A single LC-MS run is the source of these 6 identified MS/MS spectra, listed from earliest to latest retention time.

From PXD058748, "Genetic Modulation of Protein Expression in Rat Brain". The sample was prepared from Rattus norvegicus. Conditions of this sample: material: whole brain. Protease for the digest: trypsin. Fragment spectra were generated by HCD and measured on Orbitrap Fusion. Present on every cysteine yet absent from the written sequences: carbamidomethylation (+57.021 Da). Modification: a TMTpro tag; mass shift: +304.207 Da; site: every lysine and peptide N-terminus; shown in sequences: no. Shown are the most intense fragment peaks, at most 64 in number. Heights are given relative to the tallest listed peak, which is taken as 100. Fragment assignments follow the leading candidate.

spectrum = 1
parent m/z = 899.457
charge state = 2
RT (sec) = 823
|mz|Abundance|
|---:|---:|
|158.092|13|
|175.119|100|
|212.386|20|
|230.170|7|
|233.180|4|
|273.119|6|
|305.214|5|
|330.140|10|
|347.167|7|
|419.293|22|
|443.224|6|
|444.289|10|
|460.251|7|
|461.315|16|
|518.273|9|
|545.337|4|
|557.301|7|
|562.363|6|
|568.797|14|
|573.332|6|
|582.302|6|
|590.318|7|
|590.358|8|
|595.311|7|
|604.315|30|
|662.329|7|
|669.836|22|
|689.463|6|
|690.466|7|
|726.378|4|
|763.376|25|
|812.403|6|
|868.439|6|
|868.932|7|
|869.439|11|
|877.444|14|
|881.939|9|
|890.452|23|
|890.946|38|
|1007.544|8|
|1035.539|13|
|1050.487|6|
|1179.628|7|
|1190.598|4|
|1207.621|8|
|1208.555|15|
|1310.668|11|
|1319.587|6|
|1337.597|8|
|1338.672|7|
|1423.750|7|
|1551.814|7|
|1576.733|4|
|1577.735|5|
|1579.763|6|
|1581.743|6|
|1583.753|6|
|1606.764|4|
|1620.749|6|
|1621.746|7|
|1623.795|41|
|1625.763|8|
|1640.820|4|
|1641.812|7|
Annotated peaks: y_1 +R at 175.119; y_3 +GD at 347.167; y_4 +I at 460.251; y_6 +AM at 662.329; y_7 +T at 763.376; y_10 +GTE at 1050.487; y_12 +GT at 1208.555; y_13 +E at 1337.597; b_1 +R at 461.315; b_2 +E at 590.358; b_7 at 1035.539; b_7 2+ at 518.273; b_8 2+ +T at 568.797; b_9 +A at 1207.621; b_9 2+ at 604.315; b_10 +M at 1338.672; b_10 2+ at 669.836; b_11 2+ +I at 726.378; b_13 +GD at 1623.795; b_13 2+ at 812.403; y_1-NH3 at 158.092; y_2-NH3 at 273.119; y_3-NH3 at 330.140; y_4-NH3 at 443.224; y_13-H2O at 1319.587; b_2-NH3 at 573.332; b_9-NH3 at 1190.598; b_9-H2O 2+ at 595.311; b_13-NH3 at 1606.764; a_2 at 562.363; a_7 at 1007.544; a_9 at 1179.628; a_10 at 1310.668; parent-H2O 2+ at 890.452; parent-NH3 2+ at 890.946; tag ion at 305.214
Ranking:
1. REGTGTETAMIGDR (99%)
Modifications: only the fixed ones; Formula: C66[13C]7H125N21[15N]2O27S; Explained intensity: 70%; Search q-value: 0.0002; Order taken from the database: G3-T4, G5-E7, G12-D13

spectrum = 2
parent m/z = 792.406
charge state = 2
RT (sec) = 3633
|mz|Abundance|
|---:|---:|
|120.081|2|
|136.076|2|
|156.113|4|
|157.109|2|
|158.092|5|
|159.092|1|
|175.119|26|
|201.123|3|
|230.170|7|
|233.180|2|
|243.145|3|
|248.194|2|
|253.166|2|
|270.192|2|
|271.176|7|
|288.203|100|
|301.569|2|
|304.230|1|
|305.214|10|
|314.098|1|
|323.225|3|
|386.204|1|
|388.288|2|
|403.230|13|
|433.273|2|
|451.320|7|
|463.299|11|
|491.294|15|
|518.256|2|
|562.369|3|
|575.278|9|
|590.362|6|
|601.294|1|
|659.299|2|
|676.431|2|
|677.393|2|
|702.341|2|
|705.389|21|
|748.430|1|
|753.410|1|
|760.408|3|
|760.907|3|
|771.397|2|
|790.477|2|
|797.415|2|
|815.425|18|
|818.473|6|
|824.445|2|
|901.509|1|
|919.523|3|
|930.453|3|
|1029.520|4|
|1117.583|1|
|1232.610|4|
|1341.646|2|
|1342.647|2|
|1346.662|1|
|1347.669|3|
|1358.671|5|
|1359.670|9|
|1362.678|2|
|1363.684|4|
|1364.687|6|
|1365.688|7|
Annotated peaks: y_1 +R at 175.119; y_2 +I at 288.203; y_3 +D at 403.230; y_4 +D at 518.256; b_1 +W at 491.294; b_2 +V at 590.362; b_3 +D at 705.389; b_4 +L at 818.473; b_5 +T at 919.523; y_1-H2O at 157.109; y_1-NH3 at 158.092; y_2-H2O at 270.192; y_2-NH3 at 271.176; y_3-NH3 at 386.204; y_5-CH4SO at 601.294; y_6-CH4SO at 702.341; y_7-CH4SO at 815.425; y_8-CH4SO at 930.453; y_9-CH4SO at 1029.520; b_5-H2O at 901.509; b_7-CH4SO at 1117.583; b_8-CH4SO at 1232.610; a_1 at 463.299; a_2 at 562.369; a_3 at 677.393; a_4 at 790.477; parent-CH4SO 2+ at 760.408; immonium W at 159.092; tag ion at 305.214; parent-CH4SO 2+ isotope at 760.907
Ranking:
1. WVDLTM(ox)DDIR (99%)
Modifications: oxidation on M6; Formula: C63[13C]7H111N15[15N]2O22S; Explained intensity: 72%; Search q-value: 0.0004; Order taken from the database: none

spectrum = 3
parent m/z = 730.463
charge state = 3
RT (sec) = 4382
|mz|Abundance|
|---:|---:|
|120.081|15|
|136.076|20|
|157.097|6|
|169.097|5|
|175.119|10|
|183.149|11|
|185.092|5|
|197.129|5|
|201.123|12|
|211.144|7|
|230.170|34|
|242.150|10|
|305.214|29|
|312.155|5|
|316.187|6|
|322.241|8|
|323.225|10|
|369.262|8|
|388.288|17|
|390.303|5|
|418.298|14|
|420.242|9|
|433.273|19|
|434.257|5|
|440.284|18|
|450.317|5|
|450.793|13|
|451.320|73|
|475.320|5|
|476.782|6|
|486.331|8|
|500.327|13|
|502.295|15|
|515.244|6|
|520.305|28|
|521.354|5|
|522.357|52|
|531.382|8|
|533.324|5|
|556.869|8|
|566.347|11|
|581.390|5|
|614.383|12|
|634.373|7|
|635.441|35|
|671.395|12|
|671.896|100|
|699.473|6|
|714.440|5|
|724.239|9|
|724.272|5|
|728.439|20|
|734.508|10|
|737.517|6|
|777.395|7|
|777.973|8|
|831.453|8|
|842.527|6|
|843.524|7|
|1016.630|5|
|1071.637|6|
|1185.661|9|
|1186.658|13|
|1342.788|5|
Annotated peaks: y_1 +K at 451.320; y_2 +A at 522.357; y_3 +I at 635.441; y_4 +V at 734.508; b_1 +K at 737.517; b_1 2+ at 369.262; b_2 2+ +Y at 450.793; b_3 2+ +V at 500.327; b_4 2+ +L at 556.869; b_5 2+ +D at 614.383; b_6 +D at 1342.788; b_6 2+ at 671.896; b_7 2+ +L at 728.439; b_8 2+ +V at 777.973; immonium Y at 136.076; tag ion at 305.214
Ranking:
1. KYVLDDLVIAK (99%)
Modifications: only the fixed ones; Formula: C84[13C]21H176N16[15N]6O26; Explained intensity: 48%; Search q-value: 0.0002; Order taken from the database: none

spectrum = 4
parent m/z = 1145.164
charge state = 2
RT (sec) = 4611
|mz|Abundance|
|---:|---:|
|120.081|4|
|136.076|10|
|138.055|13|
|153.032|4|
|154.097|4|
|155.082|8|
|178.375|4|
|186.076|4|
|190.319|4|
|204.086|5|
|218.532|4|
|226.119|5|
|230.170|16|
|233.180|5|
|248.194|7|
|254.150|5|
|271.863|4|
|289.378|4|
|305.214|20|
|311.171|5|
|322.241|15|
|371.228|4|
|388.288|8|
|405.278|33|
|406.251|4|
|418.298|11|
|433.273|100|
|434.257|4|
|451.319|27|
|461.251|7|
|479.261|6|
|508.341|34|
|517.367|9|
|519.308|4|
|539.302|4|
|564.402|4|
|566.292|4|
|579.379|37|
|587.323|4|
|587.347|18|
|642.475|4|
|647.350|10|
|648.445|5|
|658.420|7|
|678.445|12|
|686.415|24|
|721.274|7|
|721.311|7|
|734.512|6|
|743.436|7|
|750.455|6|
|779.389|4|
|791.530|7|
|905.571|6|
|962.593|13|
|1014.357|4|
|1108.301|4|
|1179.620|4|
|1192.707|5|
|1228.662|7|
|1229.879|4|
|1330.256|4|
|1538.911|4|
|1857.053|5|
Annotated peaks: y_1 +K at 451.319; y_2 +G at 508.341; y_3 +A at 579.379; y_4 +V at 678.445; y_5 +L at 791.530; y_6 +N at 905.571; y_7 +G at 962.593; y_9 +MV at 1192.707; y_17 at 1857.053; b_1 +Q at 433.273; b_3 +PG at 587.347; b_4 +V at 686.415; b_5 +G at 743.436; b_10 at 1228.662; a_1 at 405.278; a_4 at 658.420; internal PG at 155.082; internal GPA at 226.119; internal PGV at 254.150; internal PGVG at 311.171; internal PGVGPA at 479.261; tag ion at 305.214
Ranking:
1. QPGVGPASVMVGNLVAGK (99%)
Modifications: only the fixed ones; Formula: C89[13C]14H175N23[15N]4O28S; Explained intensity: 61%; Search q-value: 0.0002; Order taken from the database: P2-G3, P6-V9

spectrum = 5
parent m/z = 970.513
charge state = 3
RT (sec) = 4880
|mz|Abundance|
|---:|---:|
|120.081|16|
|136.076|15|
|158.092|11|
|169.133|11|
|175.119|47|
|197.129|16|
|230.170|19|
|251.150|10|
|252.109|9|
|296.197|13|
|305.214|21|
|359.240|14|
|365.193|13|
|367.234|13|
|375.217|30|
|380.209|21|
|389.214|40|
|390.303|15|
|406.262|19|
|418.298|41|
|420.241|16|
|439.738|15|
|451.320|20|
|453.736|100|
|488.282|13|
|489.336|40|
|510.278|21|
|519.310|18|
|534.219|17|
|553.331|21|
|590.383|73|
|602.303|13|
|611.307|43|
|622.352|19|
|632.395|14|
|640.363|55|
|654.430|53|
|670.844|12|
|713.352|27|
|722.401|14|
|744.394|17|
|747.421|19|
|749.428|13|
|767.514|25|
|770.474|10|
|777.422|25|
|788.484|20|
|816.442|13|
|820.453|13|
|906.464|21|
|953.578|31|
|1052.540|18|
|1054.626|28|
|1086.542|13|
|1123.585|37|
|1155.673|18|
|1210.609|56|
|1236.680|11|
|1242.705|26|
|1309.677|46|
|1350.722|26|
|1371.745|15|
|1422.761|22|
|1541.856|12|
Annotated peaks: y_1 +R at 175.119; y_3 +AI at 359.240; y_6 +PVV at 654.430; y_7 +I at 767.514; y_9 +GE at 953.578; y_10 +T at 1054.626; y_11 +T at 1155.673; y_12 +S at 1242.705; y_13 +E at 1371.745; y_15 +GL at 1541.856; b_1 +T at 406.262; b_2 +F at 553.331; b_3 +S at 640.363; b_4 +H at 777.422; b_4 2+ at 389.214; b_5 +E at 906.464; b_5 2+ at 453.736; b_6 2+ +L at 510.278; b_8 2+ +SD at 611.307; b_10 2+ +FG at 713.352; y_1-NH3 at 158.092; b_3-H2O at 622.352; b_4-H2O 2+ at 380.209; b_8-H2O 2+ at 602.303; a_4 at 749.428; internal PV-CO at 169.133; internal PV at 197.129; internal PVV at 296.197; internal PVVA at 367.234; immonium F at 120.081; tag ion at 305.214
Ranking:
1. TFSHELSDFGLESTTGEIPVVAIR (99%)
Modifications: only the fixed ones; Formula: C124[13C]7H206N30[15N]2O42; Explained intensity: 53%; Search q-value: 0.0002; Order taken from the database: S7-D8, G16-E17, P19-V21, A22-I23

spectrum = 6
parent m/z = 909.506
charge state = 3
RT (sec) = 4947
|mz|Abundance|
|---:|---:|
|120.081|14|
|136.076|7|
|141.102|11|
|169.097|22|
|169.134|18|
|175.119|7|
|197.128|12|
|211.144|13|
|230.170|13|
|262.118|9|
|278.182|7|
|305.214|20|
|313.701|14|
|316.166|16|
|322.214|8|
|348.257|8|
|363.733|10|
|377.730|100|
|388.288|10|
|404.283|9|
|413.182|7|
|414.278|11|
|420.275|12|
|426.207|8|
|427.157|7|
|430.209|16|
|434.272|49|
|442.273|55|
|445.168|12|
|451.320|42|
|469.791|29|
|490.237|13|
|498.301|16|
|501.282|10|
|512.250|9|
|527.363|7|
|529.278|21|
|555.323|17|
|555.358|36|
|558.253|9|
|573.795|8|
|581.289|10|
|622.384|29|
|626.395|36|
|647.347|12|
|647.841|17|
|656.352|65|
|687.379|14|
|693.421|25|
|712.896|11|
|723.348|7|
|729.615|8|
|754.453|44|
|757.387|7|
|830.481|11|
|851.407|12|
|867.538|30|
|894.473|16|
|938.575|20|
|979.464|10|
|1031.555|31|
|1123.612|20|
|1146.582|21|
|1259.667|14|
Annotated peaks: y_1 +R at 175.119; y_7 at 687.379; y_11 at 1123.612; b_4 at 723.348; b_5 +Q at 851.407; b_6 +Q at 979.464; tag ion at 305.214
Ranking:
1. TDSDQQISILVVPPLEPGTASVR (90%)
Modifications: only the fixed ones; Formula: C113[13C]7H201N29[15N]2O40; Explained intensity: 8%; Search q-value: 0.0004; Order taken from the database: T1-D4, I7-V12, P13-E16, P17-V22